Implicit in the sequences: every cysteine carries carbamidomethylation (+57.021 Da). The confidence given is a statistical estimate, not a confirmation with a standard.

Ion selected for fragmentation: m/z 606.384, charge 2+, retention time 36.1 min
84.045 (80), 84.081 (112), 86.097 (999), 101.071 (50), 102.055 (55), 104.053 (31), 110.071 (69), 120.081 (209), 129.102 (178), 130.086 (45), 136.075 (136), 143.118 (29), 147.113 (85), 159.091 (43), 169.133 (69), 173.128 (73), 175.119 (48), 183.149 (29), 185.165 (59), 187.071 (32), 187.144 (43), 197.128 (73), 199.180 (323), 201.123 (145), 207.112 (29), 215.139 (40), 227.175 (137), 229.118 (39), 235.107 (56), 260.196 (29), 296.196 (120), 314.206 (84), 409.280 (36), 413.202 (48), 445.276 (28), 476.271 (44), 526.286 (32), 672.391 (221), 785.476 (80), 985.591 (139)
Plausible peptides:
* LLSILPVSELK [0.99]
Elemental formula: C57H102N12O16 | Calculated mass: 1210.7537 Da | Matched intensity: 77% | Cleavages seen: 7 of 10
Fragment matches:
84.045 80 immonium E-H2O
84.081 112 immonium K-NH3
86.097 999 immonium L/I
101.071 50 none
102.055 55 immonium E
104.053 31 none
110.071 69 none
120.081 209 none
129.102 178 y1-H2O+
130.086 45 y1-NH3+
136.075 136 none
143.118 29 none
147.113 85 y1+
159.091 43 none
169.133 69 internal PV-CO
173.128 73 internal LS-CO
175.119 48 none
183.149 29 none
185.165 59 none
187.071 32 none
187.144 43 none
197.128 73 internal PV
199.180 323 a2+
201.123 145 internal LS
207.112 29 none
215.139 40 none
227.175 137 b2+
229.118 39 none
235.107 56 none
260.196 29 y2+
296.196 120 b3-H2O+
314.206 84 b3+
409.280 36 b4-H2O+
413.202 48 internal PVSE
445.276 28 none
476.271 44 y4+
526.286 32 internal PVSEL
672.391 221 y6+
785.476 80 y7+
985.591 139 y9+

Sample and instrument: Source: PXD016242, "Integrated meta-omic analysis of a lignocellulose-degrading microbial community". The sample: organism: SEM1b microbial consortium (Ruminiclostridium thermocellum, Coprothermobacter proteolyticus, Methanothermobacter thermautotrophicus and others); material: cells from culture; medium: spruce cellulose medium; time: 18 h. The proteins had been digested by trypsin. The spectra come from Q Exactive, and fragmentation was by HCD.